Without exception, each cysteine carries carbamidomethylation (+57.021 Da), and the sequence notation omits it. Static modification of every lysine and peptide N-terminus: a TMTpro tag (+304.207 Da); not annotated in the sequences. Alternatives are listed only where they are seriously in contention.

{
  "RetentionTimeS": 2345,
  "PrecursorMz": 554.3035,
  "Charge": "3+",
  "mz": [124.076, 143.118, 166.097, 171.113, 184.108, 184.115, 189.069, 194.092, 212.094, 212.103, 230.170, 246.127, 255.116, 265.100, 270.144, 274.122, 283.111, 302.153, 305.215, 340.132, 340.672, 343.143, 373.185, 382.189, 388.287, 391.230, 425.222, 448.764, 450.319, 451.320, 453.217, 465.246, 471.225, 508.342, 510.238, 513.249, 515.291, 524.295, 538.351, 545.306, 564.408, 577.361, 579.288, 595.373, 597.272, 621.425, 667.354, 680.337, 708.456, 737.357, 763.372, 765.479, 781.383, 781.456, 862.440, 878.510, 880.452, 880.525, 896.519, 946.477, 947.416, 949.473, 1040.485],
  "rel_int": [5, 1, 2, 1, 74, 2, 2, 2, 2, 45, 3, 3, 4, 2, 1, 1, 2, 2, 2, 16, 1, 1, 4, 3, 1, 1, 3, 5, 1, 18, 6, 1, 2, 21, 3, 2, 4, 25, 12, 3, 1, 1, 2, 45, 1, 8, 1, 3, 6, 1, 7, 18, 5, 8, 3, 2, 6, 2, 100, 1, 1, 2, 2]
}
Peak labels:
451.320	y1
508.342	y2
621.425	y3
781.456	y4
391.230	y4^2
880.525	y5
465.246	b1
579.288	b2
680.337	b3
781.383	b4
880.452	b5
1040.485	b6
763.372	b4-H2O
862.440	b5-H2O
305.215	intact tag
Match: CNTTVCLGK, very strong
Elemental formula: C57[13C]14H123N15[15N]4O21S2
Theoretical neutral mass: 1659.8933 Da
Matched intensity: 17%
Order taken from the database: none

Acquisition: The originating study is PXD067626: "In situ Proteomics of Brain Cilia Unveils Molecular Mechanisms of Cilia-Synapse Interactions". The origin of the sample is Mus musculus. Experimental condition: extract: streptavidin-enriched biotinylated proteins; fraction: fraction 8. Enzymatic digestion was performed using trypsin. Method used for fragmentation: HCD.